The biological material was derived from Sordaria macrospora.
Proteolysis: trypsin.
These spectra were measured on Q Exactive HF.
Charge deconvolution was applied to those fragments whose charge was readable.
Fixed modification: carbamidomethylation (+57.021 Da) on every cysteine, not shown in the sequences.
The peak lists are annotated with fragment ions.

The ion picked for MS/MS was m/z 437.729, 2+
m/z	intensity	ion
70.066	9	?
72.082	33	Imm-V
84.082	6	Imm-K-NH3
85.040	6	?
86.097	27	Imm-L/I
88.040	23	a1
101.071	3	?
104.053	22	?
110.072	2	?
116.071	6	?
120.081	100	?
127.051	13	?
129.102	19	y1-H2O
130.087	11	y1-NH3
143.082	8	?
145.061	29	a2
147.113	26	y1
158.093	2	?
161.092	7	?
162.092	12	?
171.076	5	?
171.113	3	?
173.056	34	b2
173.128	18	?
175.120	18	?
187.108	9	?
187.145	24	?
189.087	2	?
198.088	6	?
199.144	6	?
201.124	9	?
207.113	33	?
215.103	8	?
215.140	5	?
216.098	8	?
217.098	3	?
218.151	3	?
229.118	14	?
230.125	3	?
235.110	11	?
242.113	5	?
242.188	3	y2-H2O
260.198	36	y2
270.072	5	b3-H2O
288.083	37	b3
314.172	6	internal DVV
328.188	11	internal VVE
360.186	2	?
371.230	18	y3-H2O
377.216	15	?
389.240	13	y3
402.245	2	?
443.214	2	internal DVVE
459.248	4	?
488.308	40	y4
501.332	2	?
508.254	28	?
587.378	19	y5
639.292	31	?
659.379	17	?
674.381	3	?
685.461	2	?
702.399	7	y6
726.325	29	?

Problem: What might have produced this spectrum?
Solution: DGDVVELK 0.99

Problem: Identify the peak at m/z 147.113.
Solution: m/z 147.113 = y1; the last residue (K), charge 1+.

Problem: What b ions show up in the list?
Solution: b2 and b3.

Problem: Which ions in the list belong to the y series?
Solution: y1, y2, y3, y4, y5 and y6.

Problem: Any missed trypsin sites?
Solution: Missed sites: 0.